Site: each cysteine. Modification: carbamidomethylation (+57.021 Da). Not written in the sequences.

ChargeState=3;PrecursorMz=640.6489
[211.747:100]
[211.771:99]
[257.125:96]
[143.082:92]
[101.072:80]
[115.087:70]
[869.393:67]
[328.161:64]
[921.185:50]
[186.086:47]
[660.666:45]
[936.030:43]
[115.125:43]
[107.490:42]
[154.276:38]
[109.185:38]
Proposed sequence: AAGQAVPTQQVGGGAHEGER
Estimated probability: 0.60
Close rivals: nothing close
Labelled peaks: 101.072 immonium Q, 115.087 a2, 143.082 b2, 186.086 internal GGA, 257.125 internal AGQ, 328.161 b4, 869.393 y9

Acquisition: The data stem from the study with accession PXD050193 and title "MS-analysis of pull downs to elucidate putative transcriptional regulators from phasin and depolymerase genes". Taxonomy: Cupriavidus necator H16. The sample: strain: Re2058/pCB113 (derived from H16); material: promoter pull-down eluate from crude protein extract; medium: mineral salts medium with canola oil and urea; treatment: promoter DNA pull-down. The protease used was trypsin. Instrument | Q Exactive HF. Charge deconvolution was applied to those fragments whose charge was readable.